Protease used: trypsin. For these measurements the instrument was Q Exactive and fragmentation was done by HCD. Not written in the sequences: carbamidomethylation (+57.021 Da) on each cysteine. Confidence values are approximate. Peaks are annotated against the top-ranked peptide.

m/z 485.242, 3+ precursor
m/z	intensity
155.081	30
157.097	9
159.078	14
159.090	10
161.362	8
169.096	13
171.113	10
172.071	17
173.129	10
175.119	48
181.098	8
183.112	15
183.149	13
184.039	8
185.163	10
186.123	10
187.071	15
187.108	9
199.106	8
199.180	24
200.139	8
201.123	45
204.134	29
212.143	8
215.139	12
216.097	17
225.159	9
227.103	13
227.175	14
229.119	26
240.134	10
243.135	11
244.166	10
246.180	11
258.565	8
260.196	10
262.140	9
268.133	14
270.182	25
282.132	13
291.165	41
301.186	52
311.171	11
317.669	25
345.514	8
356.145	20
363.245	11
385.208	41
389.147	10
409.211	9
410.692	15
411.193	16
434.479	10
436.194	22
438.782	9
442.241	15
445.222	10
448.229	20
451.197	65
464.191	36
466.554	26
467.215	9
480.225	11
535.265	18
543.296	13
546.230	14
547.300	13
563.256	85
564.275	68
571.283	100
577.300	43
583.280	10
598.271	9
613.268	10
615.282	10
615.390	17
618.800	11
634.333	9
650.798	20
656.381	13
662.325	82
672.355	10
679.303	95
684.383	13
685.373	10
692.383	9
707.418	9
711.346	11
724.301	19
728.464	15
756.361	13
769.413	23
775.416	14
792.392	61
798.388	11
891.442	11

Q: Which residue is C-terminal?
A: Lysine, written K.

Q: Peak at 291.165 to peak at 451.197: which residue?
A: A difference of 160.032 is observed; it matches cysteine (C) with carbamidomethylation, residue mass 160.031.

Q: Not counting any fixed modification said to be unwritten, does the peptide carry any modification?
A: Nope.

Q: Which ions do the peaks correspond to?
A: y2 +GK (204.13), y3 +S (291.17), y4 +C (451.20), y5 +L (564.28), y6 +D (679.30), y7 +I (792.39), b4 (464.19), b5 +V (563.26), b5++ (282.13), b6 +V (662.33), b7 +I (775.42), y2-H2O (186.12), y2-NH3 (187.11), b5-NH3 (546.23), a4 (436.19), a5 (535.27), a6 (634.33), internal DLC (389.15), internal PNHV (448.23), internal PNHVV (547.30)

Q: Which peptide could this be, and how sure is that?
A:
1. DPNHVVIDLCSGK (prob. 0.99)
Probably co-isolated: RGEVEIPEEIPGK (3+, m/z 484.93): y3 (301.19), b4 (442.24), b5 (571.28), y6 (672.36), y7 (769.41)